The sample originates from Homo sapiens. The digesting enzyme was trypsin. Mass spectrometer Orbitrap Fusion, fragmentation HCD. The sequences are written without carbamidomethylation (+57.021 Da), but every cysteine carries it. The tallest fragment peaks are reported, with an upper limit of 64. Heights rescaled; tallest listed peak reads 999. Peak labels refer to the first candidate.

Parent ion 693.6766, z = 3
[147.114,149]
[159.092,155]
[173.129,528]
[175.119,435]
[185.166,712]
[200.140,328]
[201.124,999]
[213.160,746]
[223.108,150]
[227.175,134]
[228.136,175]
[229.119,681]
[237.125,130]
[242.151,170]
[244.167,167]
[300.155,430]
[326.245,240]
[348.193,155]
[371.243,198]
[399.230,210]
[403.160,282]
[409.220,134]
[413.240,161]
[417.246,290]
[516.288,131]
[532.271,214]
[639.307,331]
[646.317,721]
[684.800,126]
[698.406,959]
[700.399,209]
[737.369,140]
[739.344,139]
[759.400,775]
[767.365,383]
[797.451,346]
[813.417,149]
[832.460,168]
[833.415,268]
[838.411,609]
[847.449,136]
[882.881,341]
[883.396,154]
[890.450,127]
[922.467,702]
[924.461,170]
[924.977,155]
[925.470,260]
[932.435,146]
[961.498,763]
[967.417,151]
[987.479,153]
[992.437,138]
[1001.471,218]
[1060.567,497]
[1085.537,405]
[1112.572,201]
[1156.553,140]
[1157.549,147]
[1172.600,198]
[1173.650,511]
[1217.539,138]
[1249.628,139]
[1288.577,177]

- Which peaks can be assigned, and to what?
  y1 +R: 175.119
y3 +FS: 409.220
y5 +TE: 639.307
y6 +Q: 767.365
y7 +A: 838.411
y8 +Y: 1001.471
y10 +DT: 1217.539
y11 +A: 1288.577
b2 +TV: 201.124
a2: 173.129
int LAD: 300.155
int ILAD: 413.240

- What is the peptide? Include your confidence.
  TVSYNILADTYAQTEFSR
Conf.: very high

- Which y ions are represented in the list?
  y1, y3, y5, y6, y7, y8, y10 and y11.

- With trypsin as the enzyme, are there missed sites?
  No missed sites.

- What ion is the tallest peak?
  m/z 201.124 = b2; the first 2 residues (TV), charge 1+.